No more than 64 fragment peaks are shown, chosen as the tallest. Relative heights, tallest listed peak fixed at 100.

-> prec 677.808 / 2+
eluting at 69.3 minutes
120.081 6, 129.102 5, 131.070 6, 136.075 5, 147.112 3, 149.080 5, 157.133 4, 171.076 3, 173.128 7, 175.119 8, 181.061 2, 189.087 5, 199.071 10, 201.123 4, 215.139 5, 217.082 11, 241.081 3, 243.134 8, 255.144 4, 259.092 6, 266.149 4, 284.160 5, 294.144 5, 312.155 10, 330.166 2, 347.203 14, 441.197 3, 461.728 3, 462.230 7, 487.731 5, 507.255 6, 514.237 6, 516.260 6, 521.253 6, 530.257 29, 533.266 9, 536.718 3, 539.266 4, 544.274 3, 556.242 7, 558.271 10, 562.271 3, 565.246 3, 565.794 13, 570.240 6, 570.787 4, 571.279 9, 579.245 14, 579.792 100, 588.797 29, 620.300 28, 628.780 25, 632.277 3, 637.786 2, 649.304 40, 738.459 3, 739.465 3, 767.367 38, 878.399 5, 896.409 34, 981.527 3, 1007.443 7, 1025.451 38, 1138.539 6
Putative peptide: ESIEEFSADATR
P(correct): 0.99
Modifications: none | Formula: C56H87N15O24 | Monoisotopic mass: 1353.6048 Da | Precursor neutral mass: 1353.601 Da | Order not fixed by the main ion series: E1-S2, A10-T11
Identified fragments:
120.081 6 (immonium F), 129.102 5 (n/a), 131.070 6 (n/a), 136.075 5 (n/a), 147.112 3 (n/a), 149.080 5 (n/a), 157.133 4 (n/a), 171.076 3 (n/a), 173.128 7 (n/a), 175.119 8 (y1), 181.061 2 (n/a), 189.087 5 (a2), 199.071 10 (b2-H2O), 201.123 4 (n/a), 215.139 5 (n/a), 217.082 11 (b2), 241.081 3 (n/a), 243.134 8 (n/a), 255.144 4 (n/a), 259.092 6 (n/a), 266.149 4 (n/a), 284.160 5 (n/a), 294.144 5 (n/a), 312.155 10 (b3-H2O), 330.166 2 (b3), 347.203 14 (y3), 441.197 3 (b4-H2O), 461.728 3 (n/a), 462.230 7 (y4), 487.731 5 (n/a), 507.255 6 (n/a), 514.237 6 (n/a), 516.260 6 (n/a), 521.253 6 (n/a), 530.257 29 (n/a), 533.266 9 (y5), 536.718 3 (n/a), 539.266 4 (n/a), 544.274 3 (n/a), 556.242 7 (n/a), 558.271 10 (n/a), 562.271 3 (n/a), 565.246 3 (n/a), 565.794 13 (n/a), 570.240 6 (b5-H2O), 570.787 4 (n/a), 571.279 9 (n/a), 579.245 14 (n/a), 579.792 100 (n/a), 588.797 29 (n/a), 620.300 28 (y6), 628.780 25 (n/a), 632.277 3 (n/a), 637.786 2 (n/a), 649.304 40 (n/a), 738.459 3 (n/a), 739.465 3 (n/a), 767.367 38 (y7), 878.399 5 (y8-H2O), 896.409 34 (y8), 981.527 3 (n/a), 1007.443 7 (y9-H2O), 1025.451 38 (y9), 1138.539 6 (y10)

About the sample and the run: Material from Marchantia polymorpha was analysed. Cleavage enzyme: trypsin. Peptides were fragmented with HCD and the spectra were recorded on Orbitrap Exploris 480.